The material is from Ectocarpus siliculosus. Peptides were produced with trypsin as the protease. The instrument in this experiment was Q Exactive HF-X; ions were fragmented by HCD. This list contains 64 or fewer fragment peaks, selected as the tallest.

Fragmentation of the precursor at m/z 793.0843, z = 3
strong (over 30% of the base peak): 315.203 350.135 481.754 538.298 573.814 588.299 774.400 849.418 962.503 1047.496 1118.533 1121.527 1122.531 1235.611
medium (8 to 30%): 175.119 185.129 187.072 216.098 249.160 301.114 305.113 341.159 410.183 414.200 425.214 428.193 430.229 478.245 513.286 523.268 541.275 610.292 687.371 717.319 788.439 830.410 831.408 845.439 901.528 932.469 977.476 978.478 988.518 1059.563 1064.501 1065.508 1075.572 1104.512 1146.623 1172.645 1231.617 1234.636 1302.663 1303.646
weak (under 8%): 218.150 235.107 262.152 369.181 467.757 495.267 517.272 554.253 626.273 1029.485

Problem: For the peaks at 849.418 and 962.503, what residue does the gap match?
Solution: Measured gap 113.085 versus residue mass 113.084: a match to leucine or isoleucine (L/I).

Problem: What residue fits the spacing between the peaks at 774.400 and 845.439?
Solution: Gap of 71.039 observed, consistent with residue mass 71.037 for alanine (A).

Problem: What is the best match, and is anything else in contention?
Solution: M[+15.9949]EKPLYALLALADSASVGTDPAK
Match confidence: 99%

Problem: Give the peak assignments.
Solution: internal-AL at 185.129; internal-AD at 187.072; y2 at 218.150; internal-YA at 235.107; y3 at 315.203; b7++ at 425.214; y4 at 430.229; b8++ at 481.754; b9++ at 538.298; b10++ at 573.814; y6 at 588.299; y7 at 687.371; y8 at 774.400; b7-H2O at 831.408; y9 at 845.439; b7 at 849.418; y10 at 932.469; b8 at 962.503; y11-H2O at 1029.485; y11 at 1047.496; y12 at 1118.533; b10 at 1146.623; y13 at 1231.617; y14 at 1302.663

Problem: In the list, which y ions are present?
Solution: y2, y3, y4, y6, y7, y8, y9, y10, y11, y12, y13 and y14.

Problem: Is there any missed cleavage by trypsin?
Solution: No missed sites.